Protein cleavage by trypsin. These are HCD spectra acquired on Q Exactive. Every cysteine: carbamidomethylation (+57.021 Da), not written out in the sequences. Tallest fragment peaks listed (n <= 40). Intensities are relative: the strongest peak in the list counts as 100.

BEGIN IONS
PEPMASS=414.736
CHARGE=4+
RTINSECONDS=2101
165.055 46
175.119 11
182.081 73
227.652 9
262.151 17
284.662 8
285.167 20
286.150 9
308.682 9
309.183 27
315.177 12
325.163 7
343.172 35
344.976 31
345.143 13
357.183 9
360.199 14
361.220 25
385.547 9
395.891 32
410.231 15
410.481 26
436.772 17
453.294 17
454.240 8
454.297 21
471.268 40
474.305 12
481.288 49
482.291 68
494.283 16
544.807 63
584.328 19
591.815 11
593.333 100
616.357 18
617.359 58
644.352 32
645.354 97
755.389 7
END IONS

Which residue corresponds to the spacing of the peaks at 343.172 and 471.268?
The match is lysine (K): gap 128.096, residue mass 128.095.

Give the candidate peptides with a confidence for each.
1. REGKPTDREILVSR, 99%

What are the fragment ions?
175.119: y1; 262.151: y2; 361.220: y3; 474.305: y4; 436.772: y7²⁺; 494.283: y8²⁺; 544.807: y9²⁺; 593.333: y10²⁺; 395.891: y10³⁺; 286.150: b2; 343.172: b3; 471.268: b4; 284.662: b5²⁺; 357.183: b9³⁺; 591.815: b10²⁺; 584.328: y10-H2O²⁺; 325.163: b3-H2O; 454.240: b4-NH3; 315.177: a3; 410.231: prec-H2O⁴⁺; 410.481: prec-NH3⁴⁺

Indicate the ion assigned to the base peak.
For m/z 593.333, the assignment is y10²⁺: the last 10 residues (PTDREILVSR), charge 2+.

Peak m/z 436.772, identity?
m/z 436.772: y7²⁺, the last 7 residues (REILVSR), charge 2+.

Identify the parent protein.
Polyribonucleotide nucleotidyltransferase (pnp, O66593), residues 80 to 93.

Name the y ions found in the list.
y1, y2, y3, y4, y7, y8, y9 and y10.